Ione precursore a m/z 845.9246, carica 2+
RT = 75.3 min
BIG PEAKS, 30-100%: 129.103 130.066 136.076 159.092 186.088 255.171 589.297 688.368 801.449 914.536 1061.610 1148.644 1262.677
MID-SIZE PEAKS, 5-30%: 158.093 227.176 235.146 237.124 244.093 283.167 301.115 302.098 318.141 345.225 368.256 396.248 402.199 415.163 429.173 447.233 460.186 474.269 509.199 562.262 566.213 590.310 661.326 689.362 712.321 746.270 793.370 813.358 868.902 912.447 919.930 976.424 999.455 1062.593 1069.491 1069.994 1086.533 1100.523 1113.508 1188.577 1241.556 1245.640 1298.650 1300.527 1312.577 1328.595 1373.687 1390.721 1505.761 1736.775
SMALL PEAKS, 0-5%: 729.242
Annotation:
345.225 y3
474.269 y4
589.297 y5
688.368 y6
801.449 y7
914.536 y8
1061.610 y9
1148.644 y10
1262.677 y11
1390.721 y12
1505.761 y13
186.088 b2
301.115 b3
429.173 b4
1245.640 y11-NH3
158.093 a2
Interpretation: NADQNSFIIVDELGR
Probability correct: 99%
Alternatives: none found
Elemental formula: C72H115N21O26 | Theoretical neutral mass: 1689.8322 Da | Precursor mass error: +1.4 ppm | Explained intensity: 37% | Bonds covered: 11 of 14 | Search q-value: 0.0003 | Organism: Plasmodium falciparum | Neutral mass: 1689.835 Da | Order not shown by the fragments: N1-A2, L13-R15

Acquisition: Origin (species): Plasmodium falciparum 3D7. The study identifies proteins associated with var virulence gene regulatory elements in Plasmodium falciparum by targeting a tagged, catalytically inactive Cas9 to var promoters or introns, cross-linking, and immunoprecipitating chromatin for label-free proteomics. A non-targeted dCas9 strain served as background control, with replicate immunoprecipitations per strain. Recorded for this sample: strain: 3D7. Cleaved with trypsin. The fragmentation method was HCD, and the measurements were made on Q Exactive HF-X.